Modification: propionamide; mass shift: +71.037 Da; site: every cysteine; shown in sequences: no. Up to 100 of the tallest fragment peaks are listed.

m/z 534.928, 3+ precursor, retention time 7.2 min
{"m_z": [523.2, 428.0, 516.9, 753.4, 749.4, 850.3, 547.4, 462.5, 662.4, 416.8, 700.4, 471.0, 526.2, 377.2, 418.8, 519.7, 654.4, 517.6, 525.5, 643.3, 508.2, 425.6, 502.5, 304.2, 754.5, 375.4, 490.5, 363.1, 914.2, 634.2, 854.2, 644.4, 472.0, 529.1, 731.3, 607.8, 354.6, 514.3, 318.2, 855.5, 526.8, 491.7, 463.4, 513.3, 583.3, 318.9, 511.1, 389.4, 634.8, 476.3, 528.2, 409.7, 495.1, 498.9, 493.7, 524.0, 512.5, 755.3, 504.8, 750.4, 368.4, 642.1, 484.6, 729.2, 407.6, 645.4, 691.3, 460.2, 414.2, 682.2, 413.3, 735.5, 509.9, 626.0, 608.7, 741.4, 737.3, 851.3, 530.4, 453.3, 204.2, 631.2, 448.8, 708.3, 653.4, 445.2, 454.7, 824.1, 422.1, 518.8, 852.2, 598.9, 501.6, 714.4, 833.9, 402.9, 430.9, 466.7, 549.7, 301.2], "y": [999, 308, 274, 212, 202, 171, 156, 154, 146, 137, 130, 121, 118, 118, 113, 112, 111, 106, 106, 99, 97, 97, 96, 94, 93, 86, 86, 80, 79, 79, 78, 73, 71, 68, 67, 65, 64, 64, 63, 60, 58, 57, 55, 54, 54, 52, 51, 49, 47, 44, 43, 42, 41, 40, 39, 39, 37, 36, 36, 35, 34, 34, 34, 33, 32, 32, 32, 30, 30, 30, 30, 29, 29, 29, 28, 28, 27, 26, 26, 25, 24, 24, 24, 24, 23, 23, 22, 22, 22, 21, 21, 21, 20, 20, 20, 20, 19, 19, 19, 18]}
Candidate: TGHSTVAVTSDGTANGK - 99%
Intensity explained: 34% | Bond coverage: 8 of 16 | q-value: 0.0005 | From protein: IMP dehydrogenase (CPZ25_008460, A0A4P9C9K0) | Residues: 126-142 | Measured neutral mass: 1601.762 Da | Order not shown by the fragments: T1-V8, G16-K17
Interpreted peaks: 204.2: y2+; 318.2: y3+; 375.4: y8++; 377.2: b8++; 389.4: y4+; 416.8: y9-H2O++; 418.8: b9-H2O++; 428.0: b9++; 462.5: b10-H2O++; 490.5: y5+; 547.4: y6+; 643.3: b14++; 654.4: b7+ or y14++; 662.4: y7+; 700.4: b15++; 749.4: y8+; 750.4: y8+ isotope; 753.4: b8+; 754.5: b8+ isotope; 850.3: y9+; 851.3: y9+ isotope

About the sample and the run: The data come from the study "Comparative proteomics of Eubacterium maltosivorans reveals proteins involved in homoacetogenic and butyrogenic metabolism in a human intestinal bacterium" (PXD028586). The biological source of the sample is Eubacterium maltosivorans. Eubacterium maltosivorans, a human intestinal acetogen, was grown on lactate plus acetate, on H2/CO2, or on glucose to find proteins involved in lactate use and in the Wood-Ljungdahl pathway. Cell proteomes from each growth condition (three biological replicates each) were compared. The digestion used trypsin. Fragmentation was carried out by CID, with LTQ Orbitrap as the instrument. Expect fragment mass errors of up to 0.5 m/z.